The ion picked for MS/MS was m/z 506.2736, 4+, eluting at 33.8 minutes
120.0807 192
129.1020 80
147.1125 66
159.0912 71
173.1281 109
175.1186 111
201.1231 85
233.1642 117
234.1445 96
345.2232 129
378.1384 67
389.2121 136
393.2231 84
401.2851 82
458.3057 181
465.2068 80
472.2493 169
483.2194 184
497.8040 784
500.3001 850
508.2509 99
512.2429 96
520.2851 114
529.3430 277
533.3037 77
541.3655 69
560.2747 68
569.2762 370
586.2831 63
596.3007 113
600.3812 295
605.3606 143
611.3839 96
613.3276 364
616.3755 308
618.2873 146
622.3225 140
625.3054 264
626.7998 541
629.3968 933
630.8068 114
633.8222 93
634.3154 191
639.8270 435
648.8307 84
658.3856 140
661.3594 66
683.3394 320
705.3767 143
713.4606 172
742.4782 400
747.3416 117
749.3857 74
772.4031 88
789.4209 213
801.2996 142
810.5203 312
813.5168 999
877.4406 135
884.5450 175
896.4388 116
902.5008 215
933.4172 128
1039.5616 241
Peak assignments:
y1 147.11
y2 234.14
y4 533.30
y5 661.36
y6 789.42
y7 902.50
y8 1039.56
y8(2+) 520.29
y10(2+) 648.83
y11(2+) 705.38
b5 613.33
y1-18 129.10
y6-17 772.40
y10-18(2+) 639.83
b2-18(2+) 120.08
b4-17 483.22
b5-17 596.30
int. IQEH 508.25
imm. W 159.09
Hits: {"KQDQIIQEHLQQWLSK": "confident"}
Chemical formula: C90H144N26O27
Mass error: -2.0 ppm
Share of listed intensity explained: 22%
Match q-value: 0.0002
Order not fixed by the main ion series: K1-I5, Q7-E8, W13-L14

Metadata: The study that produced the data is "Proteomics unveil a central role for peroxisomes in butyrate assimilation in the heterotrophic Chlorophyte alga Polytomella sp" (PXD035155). The sample analysed here came from Polytomella sp. SAG 198.80. Sample conditions: strain: SAG 198.80; material: cells; medium: HBP medium with butyrate (1 gC/L); time: exponential growth phase. Protease for the digest: trypsin. Tandem mass spectra were obtained on Q Exactive HF.